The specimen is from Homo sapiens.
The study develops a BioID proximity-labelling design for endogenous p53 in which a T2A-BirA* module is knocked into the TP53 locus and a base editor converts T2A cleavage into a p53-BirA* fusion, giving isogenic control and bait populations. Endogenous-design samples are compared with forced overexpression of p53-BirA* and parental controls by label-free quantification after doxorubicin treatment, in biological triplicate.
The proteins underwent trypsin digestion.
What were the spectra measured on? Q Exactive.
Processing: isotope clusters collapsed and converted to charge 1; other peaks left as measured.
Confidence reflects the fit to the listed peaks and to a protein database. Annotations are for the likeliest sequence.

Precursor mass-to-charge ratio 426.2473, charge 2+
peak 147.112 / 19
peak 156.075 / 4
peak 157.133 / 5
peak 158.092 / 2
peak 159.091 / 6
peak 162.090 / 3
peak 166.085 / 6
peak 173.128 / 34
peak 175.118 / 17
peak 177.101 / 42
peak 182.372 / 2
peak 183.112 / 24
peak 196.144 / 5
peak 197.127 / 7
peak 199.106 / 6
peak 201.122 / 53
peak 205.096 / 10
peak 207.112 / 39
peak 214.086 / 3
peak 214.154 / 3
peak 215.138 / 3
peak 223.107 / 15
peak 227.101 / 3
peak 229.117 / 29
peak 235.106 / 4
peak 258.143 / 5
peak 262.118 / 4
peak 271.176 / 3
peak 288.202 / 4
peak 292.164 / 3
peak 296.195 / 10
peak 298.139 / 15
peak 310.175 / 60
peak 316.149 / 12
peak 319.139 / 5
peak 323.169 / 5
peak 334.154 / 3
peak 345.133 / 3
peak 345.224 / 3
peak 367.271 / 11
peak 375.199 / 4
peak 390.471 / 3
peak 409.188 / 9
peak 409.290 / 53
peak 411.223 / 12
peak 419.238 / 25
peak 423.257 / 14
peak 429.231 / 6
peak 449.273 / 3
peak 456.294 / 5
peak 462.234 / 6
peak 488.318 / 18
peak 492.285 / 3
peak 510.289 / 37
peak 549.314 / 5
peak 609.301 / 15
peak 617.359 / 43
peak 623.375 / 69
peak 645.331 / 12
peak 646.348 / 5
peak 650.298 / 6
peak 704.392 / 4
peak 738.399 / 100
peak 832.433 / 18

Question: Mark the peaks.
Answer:
m/z 147.112: y1 +K
m/z 310.175: y2 +Y
m/z 423.257: y3 +L
m/z 510.289: y4 +S
m/z 623.375: y5 +I
m/z 738.399: y6 +D
m/z 229.117: b2 +LD
m/z 429.231: b4 +IS
m/z 292.164: y2-H2O
m/z 492.285: y4-H2O
m/z 411.223: b4-H2O
m/z 201.122: a2
m/z 298.139: int. DIS-H2O
m/z 316.149: int. DIS

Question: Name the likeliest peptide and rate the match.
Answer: LDISLYK (0.99)

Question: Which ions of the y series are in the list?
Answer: y1, y2, y3, y4, y5 and y6.

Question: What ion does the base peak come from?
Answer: The ion at m/z 738.399 is y6, corresponding to the last 6 residues (DISLYK), charge 1+.

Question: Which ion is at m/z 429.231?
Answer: The signal at m/z 429.231 is annotated b4: the first 4 residues (LDIS), charge 1+.